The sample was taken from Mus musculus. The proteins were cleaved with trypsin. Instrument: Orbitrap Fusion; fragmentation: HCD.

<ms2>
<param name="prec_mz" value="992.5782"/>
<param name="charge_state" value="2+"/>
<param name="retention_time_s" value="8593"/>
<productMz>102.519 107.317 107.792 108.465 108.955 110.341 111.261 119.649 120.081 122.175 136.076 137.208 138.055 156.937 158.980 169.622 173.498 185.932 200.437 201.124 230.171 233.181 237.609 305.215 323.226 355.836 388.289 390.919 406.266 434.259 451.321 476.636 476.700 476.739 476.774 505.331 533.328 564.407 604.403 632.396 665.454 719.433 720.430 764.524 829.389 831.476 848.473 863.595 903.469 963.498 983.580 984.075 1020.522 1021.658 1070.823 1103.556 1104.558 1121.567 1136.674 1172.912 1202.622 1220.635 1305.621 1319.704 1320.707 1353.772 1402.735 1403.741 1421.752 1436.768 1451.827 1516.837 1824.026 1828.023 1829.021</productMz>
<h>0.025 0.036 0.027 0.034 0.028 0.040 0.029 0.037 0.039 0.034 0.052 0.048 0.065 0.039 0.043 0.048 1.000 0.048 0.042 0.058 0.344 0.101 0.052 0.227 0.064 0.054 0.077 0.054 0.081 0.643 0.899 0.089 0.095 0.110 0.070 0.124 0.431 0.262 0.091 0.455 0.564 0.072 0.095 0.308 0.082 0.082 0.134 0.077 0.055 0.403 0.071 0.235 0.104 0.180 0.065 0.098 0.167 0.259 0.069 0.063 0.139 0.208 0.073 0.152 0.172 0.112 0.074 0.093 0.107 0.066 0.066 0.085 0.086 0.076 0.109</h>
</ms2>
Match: (+304.21)-EVVSEDGTVVTIK(+304.21) 99%
Calculated monoisotopic mass: 1983.1385 Da; Mass error: +1.7 ppm; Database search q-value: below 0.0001; Protein's organism: Mus musculus; Precursor neutral mass: 1983.142 Da; Residues the ladder does not order: none
Assigned peaks:
- 451.32: y1
- 564.41: y2
- 665.45: y3
- 764.52: y4
- 863.60: y5
- 1021.66: y7
- 1451.83: y11
- 434.26: b1
- 533.33: b2
- 632.40: b3
- 719.43: b4
- 848.47: b5
- 963.50: b6
- 1020.52: b7
- 1121.57: b8
- 1220.64: b9
- 1319.70: b10
- 1103.56: b8-H2O
- 1202.62: b9-H2O
- 1402.74: b11-H2O
- 406.27: a1
- 505.33: a2
- 604.40: a3
- 983.58: parent-H2O 2+
- 984.08: parent-NH3 2+
- 201.12: int TV
- 305.22: intact tag
- 1320.71: b10 iso1
- 1403.74: b11-H2O iso1